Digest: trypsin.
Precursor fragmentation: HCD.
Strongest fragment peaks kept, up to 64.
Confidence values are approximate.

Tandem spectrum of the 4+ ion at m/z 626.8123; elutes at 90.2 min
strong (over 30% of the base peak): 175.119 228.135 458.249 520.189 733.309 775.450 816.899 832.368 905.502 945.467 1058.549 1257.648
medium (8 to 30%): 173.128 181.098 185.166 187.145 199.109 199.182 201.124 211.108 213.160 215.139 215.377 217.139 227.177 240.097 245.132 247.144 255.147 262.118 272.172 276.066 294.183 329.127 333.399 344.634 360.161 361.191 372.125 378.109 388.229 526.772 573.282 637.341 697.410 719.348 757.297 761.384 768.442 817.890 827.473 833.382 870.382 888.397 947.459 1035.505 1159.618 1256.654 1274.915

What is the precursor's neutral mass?
That works out to 2503.220 Da: (m/z − 1.00728) × 4.

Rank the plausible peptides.
IMDC(+57.02)PASLVFNPTILVC(+57.02)DWPR 99%

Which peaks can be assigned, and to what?
ion	m/z
int SL-CO	173.128
y1	175.119
int PT-H2O	181.098
int LV-CO	185.166
int TI-CO	187.145
int PT	199.109
int IL-CO	199.182
int SL	201.124
int LV	213.160
int TI	215.139
a2	217.139
int IL	227.177
b2	245.132
int VF	247.144
y2-NH3	255.147
int FN	262.118
y2	272.172
int DC(+57.02)	276.066
int C(+57.02)PA	329.127
b3	360.161
y3	458.249
b4	520.189
y4	573.282
y5	733.309
b7-H2O	757.297
y6	832.368
b8-H2O	870.382
b8	888.397
y7	945.467
y8	1058.549
y10	1256.654
y10 13C	1257.648

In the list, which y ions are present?
y1, y2, y3, y4, y5, y6, y7, y8 and y10.

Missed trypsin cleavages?
No missed cleavages.

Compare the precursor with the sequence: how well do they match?
Calculation gives m/z 626.8088, hence an error of +5.5 ppm.

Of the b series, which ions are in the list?
b2, b3, b4 and b8.